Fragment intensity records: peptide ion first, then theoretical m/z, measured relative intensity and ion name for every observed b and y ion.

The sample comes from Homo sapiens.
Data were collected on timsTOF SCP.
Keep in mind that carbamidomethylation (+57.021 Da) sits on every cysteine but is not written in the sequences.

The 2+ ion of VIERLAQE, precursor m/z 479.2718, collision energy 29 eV
498.30 <72%> b_4
611.39 <64%> b_5
616.34 <48%> y_5
682.42 <71%> b_6
745.38 <64%> y_6
810.48 <29%> b_7
858.47 <100%> y_7

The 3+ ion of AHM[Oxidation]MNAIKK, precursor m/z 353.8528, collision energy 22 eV
356.14 <42%> b_3
388.29 <39%> y_3
426.23 <50%> y_7(2+)
459.33 <100%> y_4
487.18 <62%> b_4
573.37 <66%> y_5

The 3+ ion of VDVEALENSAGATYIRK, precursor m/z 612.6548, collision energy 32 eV
215.10 <65%> b_2
303.21 <25%> y_2
314.17 <58%> b_3
404.74 <57%> y_7(2+)
443.21 <27%> b_4
514.25 <48%> b_5
540.79 <73%> y_10(2+)
579.36 <31%> y_4
605.31 <42%> y_11(2+)
627.33 <60%> b_6
661.86 <64%> y_12(2+)
680.41 <31%> y_5
697.38 <100%> y_13(2+)
751.45 <35%> y_6
761.90 <60%> y_14(2+)
808.47 <54%> y_7
811.43 <66%> y_15(2+)
868.94 <36%> y_16(2+)
870.42 <20%> b_8
879.50 <60%> y_8
957.45 <21%> b_9
966.54 <28%> y_9
1080.58 <34%> y_10
1209.62 <25%> y_11